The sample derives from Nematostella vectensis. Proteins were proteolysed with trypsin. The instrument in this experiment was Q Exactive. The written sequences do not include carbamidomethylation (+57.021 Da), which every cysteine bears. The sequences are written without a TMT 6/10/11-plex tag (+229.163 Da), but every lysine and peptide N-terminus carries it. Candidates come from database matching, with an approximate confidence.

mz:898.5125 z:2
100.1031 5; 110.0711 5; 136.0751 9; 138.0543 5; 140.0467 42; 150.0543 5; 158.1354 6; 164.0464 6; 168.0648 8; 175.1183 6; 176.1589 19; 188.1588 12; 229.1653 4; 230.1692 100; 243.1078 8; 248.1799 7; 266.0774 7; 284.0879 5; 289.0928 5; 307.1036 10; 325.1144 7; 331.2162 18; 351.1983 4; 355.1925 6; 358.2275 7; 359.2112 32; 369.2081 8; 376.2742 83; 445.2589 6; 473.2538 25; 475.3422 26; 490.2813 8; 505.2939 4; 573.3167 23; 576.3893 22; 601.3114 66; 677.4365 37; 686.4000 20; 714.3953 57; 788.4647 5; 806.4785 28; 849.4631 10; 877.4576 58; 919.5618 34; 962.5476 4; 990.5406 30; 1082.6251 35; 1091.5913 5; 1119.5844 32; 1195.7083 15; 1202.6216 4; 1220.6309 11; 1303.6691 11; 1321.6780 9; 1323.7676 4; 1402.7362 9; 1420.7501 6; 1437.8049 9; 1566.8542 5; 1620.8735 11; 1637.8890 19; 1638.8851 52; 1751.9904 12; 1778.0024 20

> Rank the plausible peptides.
  ENQLYLETTVK (confidence 99%)

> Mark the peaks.
| m/z | ion |
|---|---|
| 136.08 | imm Y |
| 230.17 | tag ion |
| 243.11 | internal NQ |
| 331.22 | a1 |
| 359.21 | b1 |
| 376.27 | y1 |
| 445.26 | a2 |
| 473.25 | b2 |
| 475.34 | y2 |
| 573.32 | a3 |
| 576.39 | y3 |
| 601.31 | b3 |
| 677.44 | y4 |
| 686.40 | a4 |
| 714.40 | b4 |
| 788.46 | y5-H2O |
| 806.48 | y5 |
| 849.46 | a5 |
| 877.46 | b5 |
| 919.56 | y6 |
| 962.55 | a6 |
| 990.54 | b6 |
| 1082.63 | y7 |
| 1091.59 | a7 |
| 1119.58 | b7 |
| 1195.71 | y8 |
| 1202.62 | b8-H2O |
| 1220.63 | b8 |
| 1303.67 | b9-H2O |
| 1321.68 | b9 |
| 1323.77 | y9 |
| 1402.74 | b10-H2O |
| 1420.75 | b10 |
| 1437.80 | y10 |